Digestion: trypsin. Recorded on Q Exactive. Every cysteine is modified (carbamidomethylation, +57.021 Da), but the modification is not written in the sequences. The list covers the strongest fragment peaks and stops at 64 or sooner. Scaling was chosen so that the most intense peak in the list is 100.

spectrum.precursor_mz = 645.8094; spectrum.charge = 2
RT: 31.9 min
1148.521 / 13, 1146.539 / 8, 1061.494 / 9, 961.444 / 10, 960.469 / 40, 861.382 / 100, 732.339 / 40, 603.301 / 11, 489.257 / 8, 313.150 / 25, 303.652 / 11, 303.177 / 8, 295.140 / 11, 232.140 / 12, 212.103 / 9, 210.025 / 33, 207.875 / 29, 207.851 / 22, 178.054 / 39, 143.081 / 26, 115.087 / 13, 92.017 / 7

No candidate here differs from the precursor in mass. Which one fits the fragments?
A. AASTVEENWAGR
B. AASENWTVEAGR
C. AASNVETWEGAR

Final answer: A, AASTVEENWAGR. Per candidate, the matched b and y ions number 10 for A, 5 for B and 4 for C.

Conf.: 0.99
Peak annotations: a(2) at 115.087, b(2) at 143.081, b(3)-18 at 212.103, y(2) at 232.140, y(3) at 303.177, b(4)-18 at 313.150, y(4) at 489.257, y(5) at 603.301, y(6) at 732.339, y(7) at 861.382, y(8) at 960.469, y(9) at 1061.494, y(10) at 1148.521